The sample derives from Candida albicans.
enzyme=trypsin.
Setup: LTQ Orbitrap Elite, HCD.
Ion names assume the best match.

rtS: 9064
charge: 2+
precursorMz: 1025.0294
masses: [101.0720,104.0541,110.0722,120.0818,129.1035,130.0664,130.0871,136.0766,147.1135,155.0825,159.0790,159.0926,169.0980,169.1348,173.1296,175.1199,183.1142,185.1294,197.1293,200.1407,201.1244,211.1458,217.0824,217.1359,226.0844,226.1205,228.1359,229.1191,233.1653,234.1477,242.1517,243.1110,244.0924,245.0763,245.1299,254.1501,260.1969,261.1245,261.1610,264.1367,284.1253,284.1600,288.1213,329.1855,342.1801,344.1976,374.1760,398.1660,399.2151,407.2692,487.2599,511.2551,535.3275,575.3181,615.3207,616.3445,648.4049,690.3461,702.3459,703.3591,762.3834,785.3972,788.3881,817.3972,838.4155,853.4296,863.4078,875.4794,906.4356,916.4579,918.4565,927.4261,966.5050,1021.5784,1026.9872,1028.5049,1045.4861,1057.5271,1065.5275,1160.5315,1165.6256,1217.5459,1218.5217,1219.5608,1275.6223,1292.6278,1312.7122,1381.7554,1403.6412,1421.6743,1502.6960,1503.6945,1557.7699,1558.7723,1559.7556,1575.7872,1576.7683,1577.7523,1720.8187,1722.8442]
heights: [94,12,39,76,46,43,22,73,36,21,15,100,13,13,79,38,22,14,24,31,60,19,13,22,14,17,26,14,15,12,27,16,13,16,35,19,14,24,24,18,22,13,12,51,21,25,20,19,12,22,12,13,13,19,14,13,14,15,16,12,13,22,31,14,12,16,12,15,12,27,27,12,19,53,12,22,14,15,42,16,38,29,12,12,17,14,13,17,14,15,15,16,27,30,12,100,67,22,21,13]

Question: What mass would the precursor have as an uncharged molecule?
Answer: The neutral mass is 2048.044 Da, from (m/z − 1.00728) × 2.

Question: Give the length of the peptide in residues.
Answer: The peptide has 18 residues.

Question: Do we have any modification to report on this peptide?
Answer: None.

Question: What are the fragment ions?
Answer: 147.1135: y1, 260.1969: y2, 407.2692: y3, 535.3275: y4, 648.4049: y5, 1021.5784: y8, 1165.6256: y10, 1312.7122: y11, 1557.7699: y14, 201.1244: b2, 329.1855: b3, 129.1035: y1-H2O, 130.0871: y1-NH3, 916.4579: y16-NH3²⁺, 183.1142: b2-H2O, 173.1296: a2, 374.1760: internal PEF, 487.2599: internal PEFL, 615.3207: internal PEFLQ, 762.3834: internal PEFLQF, 101.0720: imm Q, 120.0818: imm F, 136.0766: imm Y, 1558.7723: y14 isotope

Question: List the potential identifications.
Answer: {"SLQYGSTFGSPEFLQFIK": "very strong"}

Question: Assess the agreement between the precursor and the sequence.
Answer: Expected m/z 1025.0200; deviation +9.1 ppm.

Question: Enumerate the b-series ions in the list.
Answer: b2 and b3.

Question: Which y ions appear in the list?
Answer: y1, y2, y3, y4, y5, y8, y10, y11 and y14.